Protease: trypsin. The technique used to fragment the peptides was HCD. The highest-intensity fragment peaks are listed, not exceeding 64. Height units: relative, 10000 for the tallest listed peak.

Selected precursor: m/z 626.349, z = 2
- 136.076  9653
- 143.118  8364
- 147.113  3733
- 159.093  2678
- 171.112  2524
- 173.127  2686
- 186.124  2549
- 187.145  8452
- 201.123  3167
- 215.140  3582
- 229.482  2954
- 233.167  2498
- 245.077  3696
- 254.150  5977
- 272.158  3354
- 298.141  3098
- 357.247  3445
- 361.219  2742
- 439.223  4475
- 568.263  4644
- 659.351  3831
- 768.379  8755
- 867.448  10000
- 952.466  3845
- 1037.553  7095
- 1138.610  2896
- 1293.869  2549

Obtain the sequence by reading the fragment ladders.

The neutral mass is 1250.683 Da for the 2+ precursor at m/z 626.349.

y ladder, starting at 19.018 for water plus a proton, read from the C-terminus:
y1 147.113: +128.095 = K
y3 439.223: +292.110 = possibly E + Y
y4 568.263: +129.040 = E
y6 768.379: +200.116 = possibly L/I + S, or T + V
y7 867.448: +99.069 = V
y9 1037.553: +170.105 = possibly A + V, or G + L/I
y10 1138.610: +101.057 = T
From the last y ion to the whole peptide (MH+): 113.08 = L/I

b ions read from the N-terminal end; the starting point is a proton (1.007):
b2 215.140: +214.133 = possibly L/I + T
b3 272.158: +57.018 = G

Between the cleavages of b 272.158 and y 867.448, by the precursor mass: 113.09 = L/I

What the steps support is LTGLV<gap 200.116>E<gap 292.110>K; they leave the rest open. I and L are not distinguished.

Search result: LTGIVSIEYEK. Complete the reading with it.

SI weighs 200.116, for the gap of 200.116.
YE weighs 292.106, for the gap of 292.110.
Its calculated mass is 1250.676 Da, and the precursor gives 1250.683.

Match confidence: high
Ion assignments:
m/z 136.076: immonium Y
m/z 143.118: internal GI-28
m/z 147.113: y1
m/z 171.112: internal GI
m/z 187.145: a2
m/z 201.123: internal SI
m/z 215.140: b2
m/z 254.150: b3-18
m/z 272.158: b3
m/z 439.223: y3
m/z 568.263: y4
m/z 768.379: y6
m/z 867.448: y7
m/z 1037.553: y9
m/z 1138.610: y10